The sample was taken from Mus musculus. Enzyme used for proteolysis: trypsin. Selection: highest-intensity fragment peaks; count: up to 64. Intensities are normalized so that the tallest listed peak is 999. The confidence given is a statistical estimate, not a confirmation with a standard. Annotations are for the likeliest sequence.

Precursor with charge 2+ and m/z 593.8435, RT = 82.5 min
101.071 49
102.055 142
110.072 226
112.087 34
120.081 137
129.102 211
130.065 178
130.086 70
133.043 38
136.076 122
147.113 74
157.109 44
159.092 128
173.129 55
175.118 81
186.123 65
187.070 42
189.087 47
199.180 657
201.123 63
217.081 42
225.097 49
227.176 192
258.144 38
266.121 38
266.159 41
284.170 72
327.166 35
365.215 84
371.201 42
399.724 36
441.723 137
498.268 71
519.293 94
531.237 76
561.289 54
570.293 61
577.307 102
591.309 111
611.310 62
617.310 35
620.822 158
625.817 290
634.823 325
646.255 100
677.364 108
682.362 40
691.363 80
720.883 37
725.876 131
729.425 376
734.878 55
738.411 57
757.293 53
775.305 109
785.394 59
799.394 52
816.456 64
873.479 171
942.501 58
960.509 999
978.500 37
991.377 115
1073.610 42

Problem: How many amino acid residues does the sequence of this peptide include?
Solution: Peptide length = 12 residues.

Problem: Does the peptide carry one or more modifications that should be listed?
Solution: No modification to report.

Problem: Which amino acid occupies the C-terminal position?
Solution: R (arginine).

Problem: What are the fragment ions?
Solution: immonium R-17 = 112.087, y1-18 = 157.109, y1 = 175.118, a2 = 199.180, b2 = 227.176, internal-ISG = 258.144, y7^2 = 365.215, y8-18^2 = 399.724, y5 = 519.293, y7 = 729.425, y8 = 816.456, y9 = 873.479, y10-18 = 942.501, y10 = 960.509

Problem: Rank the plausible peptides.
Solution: IISGSPLGSLSR
Match probability: 99%
Probably co-isolated: RPLEDRDLWSLSEEDC[+57.0215]SHK (4+, m/z 593.78): y1 = 147.113, y2 = 284.170, y3 = 371.201, y4 = 531.237, y6 = 775.305, y8 = 991.377